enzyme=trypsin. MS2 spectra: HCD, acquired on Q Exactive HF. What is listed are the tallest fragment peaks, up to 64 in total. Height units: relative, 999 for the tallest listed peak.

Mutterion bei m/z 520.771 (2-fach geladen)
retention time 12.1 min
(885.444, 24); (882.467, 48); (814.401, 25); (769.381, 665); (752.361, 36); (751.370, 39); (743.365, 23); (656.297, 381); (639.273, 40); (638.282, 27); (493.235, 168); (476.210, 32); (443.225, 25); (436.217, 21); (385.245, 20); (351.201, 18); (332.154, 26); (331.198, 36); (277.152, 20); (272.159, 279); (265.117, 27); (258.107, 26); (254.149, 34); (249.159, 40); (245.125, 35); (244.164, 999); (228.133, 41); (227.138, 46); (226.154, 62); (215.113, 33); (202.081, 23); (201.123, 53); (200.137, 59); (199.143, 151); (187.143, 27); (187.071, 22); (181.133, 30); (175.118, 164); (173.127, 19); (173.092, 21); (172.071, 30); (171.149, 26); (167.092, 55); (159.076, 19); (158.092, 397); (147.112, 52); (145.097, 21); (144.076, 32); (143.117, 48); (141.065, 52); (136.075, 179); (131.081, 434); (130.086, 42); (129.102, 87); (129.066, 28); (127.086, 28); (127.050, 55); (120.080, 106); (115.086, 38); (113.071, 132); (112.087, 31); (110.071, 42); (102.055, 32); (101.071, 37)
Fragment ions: 147.112 [y1]; 656.297 [y5]; 769.381 [y6]; 882.467 [y7]; 159.076 [b1]; 272.159 [b2]; 385.245 [b3]; 129.102 [y1-H2O]; 130.086 [y1-NH3]; 638.282 [y5-H2O]; 639.273 [y5-NH3]; 751.370 [y6-H2O]; 752.361 [y6-NH3]; 254.149 [b2-H2O]; 131.081 [a1]; 244.164 [a2]; 101.071 [imm. Q]; 102.055 [imm. E]; 110.071 [imm. H]
Best candidate: [Carbamidomethyl]-TIIDQHEK
Est. probability: 0.80
Precursor neutral mass: 1039.527 Da